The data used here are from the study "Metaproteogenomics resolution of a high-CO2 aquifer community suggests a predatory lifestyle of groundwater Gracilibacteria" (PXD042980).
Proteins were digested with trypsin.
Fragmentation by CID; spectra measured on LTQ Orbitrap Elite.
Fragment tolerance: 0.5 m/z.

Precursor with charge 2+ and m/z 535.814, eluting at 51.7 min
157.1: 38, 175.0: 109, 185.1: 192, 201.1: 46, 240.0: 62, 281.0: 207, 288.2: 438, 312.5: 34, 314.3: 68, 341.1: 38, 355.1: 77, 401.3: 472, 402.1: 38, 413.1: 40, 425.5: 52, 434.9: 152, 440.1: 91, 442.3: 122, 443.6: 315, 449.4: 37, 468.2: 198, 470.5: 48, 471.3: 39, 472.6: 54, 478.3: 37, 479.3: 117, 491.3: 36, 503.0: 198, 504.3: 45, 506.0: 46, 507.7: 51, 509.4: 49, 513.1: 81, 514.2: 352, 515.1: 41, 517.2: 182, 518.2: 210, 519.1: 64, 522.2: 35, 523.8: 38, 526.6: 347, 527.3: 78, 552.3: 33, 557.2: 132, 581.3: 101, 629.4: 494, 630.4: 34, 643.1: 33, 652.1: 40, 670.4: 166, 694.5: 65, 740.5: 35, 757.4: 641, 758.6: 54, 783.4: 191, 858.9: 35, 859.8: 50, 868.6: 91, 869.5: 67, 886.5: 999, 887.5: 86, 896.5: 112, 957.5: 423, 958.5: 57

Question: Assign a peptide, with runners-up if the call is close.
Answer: {"IAEQDLILR": "firm, 99%"}

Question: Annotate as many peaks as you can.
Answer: 886.5 = y7; 757.4 = y6; 629.4 = y5; 401.3 = y3; 288.2 = y2; 957.5 = y8; 514.2 = y4; 526.6 = prec-H2O^2; 443.6 = y7^2; 185.1 = b2; 783.4 = b7; 670.4 = b6; 434.9 = y7-H2O^2; 557.2 = b5; 442.3 = b4; 479.3 = y8^2; 896.5 = b8; 175.0 = y1; 887.5 = y7 iso1; 314.3 = b3; 958.5 = y8 iso1; 758.6 = y6 iso1; 515.1 = y4 iso1; 402.1 = y3 iso1; 740.5 = y6-NH3; 630.4 = y5 iso1

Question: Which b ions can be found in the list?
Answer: b2, b3, b4, b5, b6, b7 and b8.

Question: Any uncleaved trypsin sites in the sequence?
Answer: The peptide contains none.